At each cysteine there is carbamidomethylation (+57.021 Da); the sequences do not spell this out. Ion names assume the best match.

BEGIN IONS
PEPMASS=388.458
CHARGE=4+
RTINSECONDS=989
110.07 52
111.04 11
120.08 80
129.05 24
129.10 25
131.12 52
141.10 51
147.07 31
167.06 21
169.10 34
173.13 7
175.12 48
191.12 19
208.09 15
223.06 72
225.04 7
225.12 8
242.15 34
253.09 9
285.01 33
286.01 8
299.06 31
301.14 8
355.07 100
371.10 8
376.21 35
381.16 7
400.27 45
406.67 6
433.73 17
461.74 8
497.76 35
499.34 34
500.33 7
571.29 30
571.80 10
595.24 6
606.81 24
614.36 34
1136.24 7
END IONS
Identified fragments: 175.12 y1 +R, 400.27 y3 +PK, 499.34 y4 +V, 614.36 y5 +D, 376.21 y6²⁺ +H, 433.73 y7²⁺ +D, 497.76 y9²⁺ +GA, 571.29 y10²⁺ +F, 606.81 y11²⁺ +A, 242.15 b2 +IQ, 225.12 b2-NH3, 141.10 PA-CO internal, 169.10 PA internal, 253.09 DH internal, 110.07 imm H, 120.08 imm F
First choice: IQPAFGADHDVPKR (99%)
Modified residues: none
Calculated monoisotopic mass: 1549.8001 Da
Explained intensity: 52%
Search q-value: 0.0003

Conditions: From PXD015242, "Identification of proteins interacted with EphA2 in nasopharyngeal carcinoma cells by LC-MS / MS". The sample material stems from Homo sapiens. Sample conditions: strain: 5-8F nasopharyngeal carcinoma cell line; material: cell lysate; health: nasopharyngeal carcinoma; extract: anti-EphA2 co-immunoprecipitate, SDS-PAGE in-gel tryptic digest. The protein sample was treated with trypsin for digestion. Instrument = Q Exactive; fragmentation = HCD.